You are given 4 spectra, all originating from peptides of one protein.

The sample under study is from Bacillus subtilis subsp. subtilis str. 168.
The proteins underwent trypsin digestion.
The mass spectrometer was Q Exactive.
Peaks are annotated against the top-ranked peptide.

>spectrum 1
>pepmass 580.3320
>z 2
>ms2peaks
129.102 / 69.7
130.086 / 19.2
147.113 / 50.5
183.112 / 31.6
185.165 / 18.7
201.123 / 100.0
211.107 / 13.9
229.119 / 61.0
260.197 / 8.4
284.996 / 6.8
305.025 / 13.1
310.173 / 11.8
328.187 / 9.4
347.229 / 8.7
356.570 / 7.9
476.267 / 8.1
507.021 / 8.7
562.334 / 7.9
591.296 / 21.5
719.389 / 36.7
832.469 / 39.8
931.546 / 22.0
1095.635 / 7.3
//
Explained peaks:
147.113	y1 +K
260.197	y2 +I
347.229	y3 +S
476.267	y4 +E
591.296	y5 +D
719.389	y6 +K
832.469	y7 +I
931.546	y8 +V
229.119	b2 +EV
328.187	b3 +V
129.102	y1-H2O
130.086	y1-NH3
211.107	b2-H2O
310.173	b3-H2O
201.123	a2
Candidate peptides:
* EVVIKDESIK (prob. 99%)

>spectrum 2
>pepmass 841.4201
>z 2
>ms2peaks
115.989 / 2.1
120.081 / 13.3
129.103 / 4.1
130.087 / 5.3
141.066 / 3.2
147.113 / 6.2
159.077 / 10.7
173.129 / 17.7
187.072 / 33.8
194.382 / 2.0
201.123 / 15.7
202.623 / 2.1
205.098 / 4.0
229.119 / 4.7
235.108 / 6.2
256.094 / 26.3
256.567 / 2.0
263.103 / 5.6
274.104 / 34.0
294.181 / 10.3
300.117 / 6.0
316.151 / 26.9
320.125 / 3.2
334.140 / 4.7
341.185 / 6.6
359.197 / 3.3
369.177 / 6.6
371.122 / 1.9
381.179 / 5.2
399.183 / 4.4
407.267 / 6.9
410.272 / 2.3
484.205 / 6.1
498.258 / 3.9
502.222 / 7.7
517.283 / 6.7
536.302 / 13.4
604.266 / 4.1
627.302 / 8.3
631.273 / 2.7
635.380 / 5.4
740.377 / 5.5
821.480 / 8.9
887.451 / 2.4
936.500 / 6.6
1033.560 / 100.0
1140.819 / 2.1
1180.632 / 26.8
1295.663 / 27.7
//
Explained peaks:
147.113	y1 +K
294.181	y2 +F
407.267	y3 +L
635.380	y5 +VE
821.480	y7 +SV
936.500	y8 +D
1033.560	y9 +P
517.283	y9++
1180.632	y10 +F
1295.663	y11 +D
187.072	b2 +GE
274.104	b3 +S
502.222	b5 +LD
129.103	y1-H2O
130.087	y1-NH3
256.094	b3-H2O
369.177	b4-H2O
484.205	b5-H2O
631.273	b6-H2O
159.077	a2
173.129	internal SL-CO
201.123	internal SL
229.119	internal LD
235.108	internal DF-CO
263.103	internal DF
316.151	internal SLD
498.258	internal PDSVV
627.302	internal PDSVVE
120.081	immonium F
Candidate peptides:
* GESLDFPDSVVELFK (prob. 99%)

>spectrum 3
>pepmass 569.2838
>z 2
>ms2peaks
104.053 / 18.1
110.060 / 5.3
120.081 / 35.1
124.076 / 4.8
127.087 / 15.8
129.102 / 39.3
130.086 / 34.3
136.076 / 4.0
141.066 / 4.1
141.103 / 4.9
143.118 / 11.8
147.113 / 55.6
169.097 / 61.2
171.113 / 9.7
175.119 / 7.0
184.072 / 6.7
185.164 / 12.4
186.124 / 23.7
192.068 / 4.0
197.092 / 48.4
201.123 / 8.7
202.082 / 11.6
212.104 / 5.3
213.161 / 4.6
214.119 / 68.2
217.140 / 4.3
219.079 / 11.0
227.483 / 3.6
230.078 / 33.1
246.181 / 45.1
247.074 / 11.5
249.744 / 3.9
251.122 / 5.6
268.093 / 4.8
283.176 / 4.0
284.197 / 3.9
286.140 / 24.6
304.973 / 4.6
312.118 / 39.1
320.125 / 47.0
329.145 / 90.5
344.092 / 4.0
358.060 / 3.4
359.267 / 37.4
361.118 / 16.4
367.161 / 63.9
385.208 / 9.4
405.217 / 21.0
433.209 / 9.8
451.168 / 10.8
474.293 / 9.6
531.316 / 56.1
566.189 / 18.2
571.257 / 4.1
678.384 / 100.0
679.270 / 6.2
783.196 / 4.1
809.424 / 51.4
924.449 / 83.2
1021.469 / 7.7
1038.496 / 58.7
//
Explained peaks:
147.113	y1 +K
246.181	y2 +V
359.267	y3 +I
474.293	y4 +D
531.316	y5 +G
678.384	y6 +F
809.424	y7 +M
405.217	y7++
924.449	y8 +D
1038.496	y9 +N
214.119	b2 +VN
329.145	b3 +D
129.102	y1-H2O
130.086	y1-NH3
1021.469	y9-NH3
197.092	b2-NH3
312.118	b3-NH3
186.124	a2
185.164	internal IV-CO
202.082	internal ND-CO
213.161	internal IV
219.079	internal DM-CO
230.078	internal ND
247.074	internal DM
286.140	internal GDI
320.125	internal FGD
361.118	internal NDM
385.208	internal GDIV
433.209	internal FGDI
451.168	internal DMFG
104.053	immonium M
120.081	immonium F
Candidate peptides:
* VNDMFGDIVK (prob. 99%)

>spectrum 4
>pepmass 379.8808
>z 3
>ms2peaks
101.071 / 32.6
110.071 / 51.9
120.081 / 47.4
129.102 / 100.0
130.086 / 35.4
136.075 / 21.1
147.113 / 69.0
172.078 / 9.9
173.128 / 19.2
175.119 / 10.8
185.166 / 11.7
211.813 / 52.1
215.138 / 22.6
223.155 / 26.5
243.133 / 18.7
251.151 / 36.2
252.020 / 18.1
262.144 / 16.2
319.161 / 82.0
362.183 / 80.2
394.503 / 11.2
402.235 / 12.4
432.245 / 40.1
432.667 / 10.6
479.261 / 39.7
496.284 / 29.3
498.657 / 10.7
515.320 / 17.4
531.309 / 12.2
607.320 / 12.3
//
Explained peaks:
147.113	y1 +K
262.144	y2 +D
319.161	y3 +G
432.245	y4 +I
531.309	y5 +V
251.151	b2 +HI
479.261	b4 +EV
607.320	b5 +Q
129.102	y1-H2O
130.086	y1-NH3
362.183	b3-H2O
223.155	a2
215.138	internal IE-CO
243.133	internal IE
101.071	immonium Q
110.071	immonium H
Candidate peptides:
* HIEVQVIGDK (prob. 99%)

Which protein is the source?
Pyruvate carboxylase (pyc, Q9KWU4).

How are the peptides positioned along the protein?
HIEVQVIGDK (213-222), VNDMFGDIVK (865-874), GESLDFPDSVVELFK (903-917), EVVIKDESIK (1054-1063).

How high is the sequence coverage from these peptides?
The peptides include 45 of the 1148 residues of the protein (4%).